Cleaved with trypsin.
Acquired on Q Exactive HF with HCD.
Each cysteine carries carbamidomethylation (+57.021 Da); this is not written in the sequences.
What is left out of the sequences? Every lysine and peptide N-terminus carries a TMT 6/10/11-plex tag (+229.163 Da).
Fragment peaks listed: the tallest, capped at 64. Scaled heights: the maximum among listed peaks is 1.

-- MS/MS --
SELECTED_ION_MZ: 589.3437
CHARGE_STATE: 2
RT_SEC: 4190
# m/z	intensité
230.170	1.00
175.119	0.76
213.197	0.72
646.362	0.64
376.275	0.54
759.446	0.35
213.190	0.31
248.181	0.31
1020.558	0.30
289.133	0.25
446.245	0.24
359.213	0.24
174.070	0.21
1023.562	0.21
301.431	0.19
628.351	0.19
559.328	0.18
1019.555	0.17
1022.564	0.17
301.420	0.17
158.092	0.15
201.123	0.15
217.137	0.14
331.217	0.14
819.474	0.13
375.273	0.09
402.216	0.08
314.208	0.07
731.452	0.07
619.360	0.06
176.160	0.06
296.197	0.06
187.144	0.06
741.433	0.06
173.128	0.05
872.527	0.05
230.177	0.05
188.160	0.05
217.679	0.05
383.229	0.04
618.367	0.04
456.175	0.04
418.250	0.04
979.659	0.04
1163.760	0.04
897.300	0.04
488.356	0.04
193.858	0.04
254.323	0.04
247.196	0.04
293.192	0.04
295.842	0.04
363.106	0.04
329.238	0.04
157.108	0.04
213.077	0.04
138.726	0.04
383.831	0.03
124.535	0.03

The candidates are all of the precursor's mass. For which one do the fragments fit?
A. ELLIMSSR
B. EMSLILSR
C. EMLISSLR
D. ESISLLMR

Candidate D.

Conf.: 0.99
Fragment annotation: 175.12 y1, 619.36 y5, 819.47 y7, 359.21 b1, 446.25 b2, 559.33 b3, 646.36 b4, 759.45 b5, 872.53 b6, 157.11 y1-H2O, 158.09 y1-NH3, 289.13 y2-NH3, 402.22 y3-NH3, 628.35 b4-H2O, 741.43 b5-H2O, 331.22 a1, 418.25 a2, 618.37 a4, 731.45 a5, 296.20 int ISL-H2O, 314.21 int ISL, 230.17 tag ion